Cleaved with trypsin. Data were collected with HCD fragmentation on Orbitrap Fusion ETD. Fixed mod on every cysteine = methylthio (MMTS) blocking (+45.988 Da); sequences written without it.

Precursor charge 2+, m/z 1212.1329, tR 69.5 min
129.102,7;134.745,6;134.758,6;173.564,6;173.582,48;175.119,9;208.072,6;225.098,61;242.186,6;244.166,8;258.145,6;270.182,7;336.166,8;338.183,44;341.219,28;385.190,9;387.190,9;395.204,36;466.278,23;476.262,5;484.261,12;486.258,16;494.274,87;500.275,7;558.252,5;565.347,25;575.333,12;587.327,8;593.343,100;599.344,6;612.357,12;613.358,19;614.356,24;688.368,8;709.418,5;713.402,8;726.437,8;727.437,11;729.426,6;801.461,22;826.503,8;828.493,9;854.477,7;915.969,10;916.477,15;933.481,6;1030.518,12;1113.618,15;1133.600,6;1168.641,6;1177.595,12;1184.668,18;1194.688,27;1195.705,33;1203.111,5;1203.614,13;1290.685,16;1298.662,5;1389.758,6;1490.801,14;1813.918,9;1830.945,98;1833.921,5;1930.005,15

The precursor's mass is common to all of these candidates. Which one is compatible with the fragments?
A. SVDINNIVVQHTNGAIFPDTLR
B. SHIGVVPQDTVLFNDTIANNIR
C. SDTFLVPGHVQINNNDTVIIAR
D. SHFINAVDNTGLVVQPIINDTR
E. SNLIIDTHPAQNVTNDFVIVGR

Choose B, SHIGVVPQDTVLFNDTIANNIR. Per candidate, the matched b and y ions number 2 for A, 19 for B, 2 for C, 4 for D and 2 for E.

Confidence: almost certain
Matched peaks: 175.119 is y1; 587.327 is y5; 801.461 is y7; 916.477 is y8; 1030.518 is y9; 1177.595 is y10; 1290.685 is y11; 1389.758 is y12; 1490.801 is y13; 1830.945 is y16; 915.969 is y16++; 1930.005 is y17; 225.098 is b2; 338.183 is b3; 395.204 is b4; 494.274 is b5; 593.343 is b6; 933.481 is b9; 1133.600 is b11; 1813.918 is y16-NH3; 476.262 is b5-H2O; 575.333 is b6-H2O; 688.368 is b13-H2O++; 466.278 is a5; 565.347 is a6; 1203.614 is parent-NH3++; 270.182 is internal-IGV